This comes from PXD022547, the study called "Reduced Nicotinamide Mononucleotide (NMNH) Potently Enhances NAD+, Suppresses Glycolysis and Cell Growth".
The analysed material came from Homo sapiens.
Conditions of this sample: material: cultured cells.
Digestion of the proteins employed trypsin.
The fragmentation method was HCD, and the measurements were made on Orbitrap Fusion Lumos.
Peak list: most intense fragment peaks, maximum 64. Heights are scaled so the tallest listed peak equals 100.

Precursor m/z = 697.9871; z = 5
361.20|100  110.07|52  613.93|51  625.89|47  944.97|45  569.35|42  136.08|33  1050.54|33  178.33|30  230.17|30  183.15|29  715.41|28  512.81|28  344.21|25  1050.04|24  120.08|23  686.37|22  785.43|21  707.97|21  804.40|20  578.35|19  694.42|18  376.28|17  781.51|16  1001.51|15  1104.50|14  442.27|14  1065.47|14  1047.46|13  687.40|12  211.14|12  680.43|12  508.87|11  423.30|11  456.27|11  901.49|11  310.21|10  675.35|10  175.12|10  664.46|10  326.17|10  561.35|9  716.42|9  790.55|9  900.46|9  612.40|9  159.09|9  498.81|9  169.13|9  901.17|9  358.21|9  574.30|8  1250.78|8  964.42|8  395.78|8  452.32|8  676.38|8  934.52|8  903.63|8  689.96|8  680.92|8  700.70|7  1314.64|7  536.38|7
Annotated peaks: 175.12 y1+ | 361.20 y2+ | 686.37 y5+ | 785.43 y6+ | 900.46 y7+ | 944.97 y14++ | 1001.51 y15++ | 1050.04 y16++ | 578.35 b3+ | 715.41 b4+ | 358.21 b4++ | 456.27 b6++ | 512.81 b7++ | 569.35 b8++ | 1250.78 b9+ | 625.89 b9++ | 694.42 b10++ | 901.17 b20+++ | 183.15 internal PL-CO | 211.14 internal PL | 310.21 internal PVL | 326.17 internal PLD | 423.30 internal PVLL | 536.38 internal PVLLL | 110.07 Imm-H | 136.08 Imm-Y | 159.09 Imm-W | 230.17 cleaved tag | 1050.54 y16++ 13C
Best hit: GYK(+229.16)HPVLLLHPLGGWTK(+229.16)DDDVPLDWR - firm, 99%
Modifications: a TMT 6/10/11-plex tag on K3 and a TMT 6/10/11-plex tag on K17 | Precursor error: -1.0 ppm | Bonds covered: 14 of 25 | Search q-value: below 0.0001 | Protein: Bifunctional 3'-phosphoadenosine 5'-phosphosulfate synthase 2 (PAPSS2, O95340) | Position in protein: 433-458 | Order not fixed by the main ion series: G1-K3, P5-V6, G13-D19, P22-D24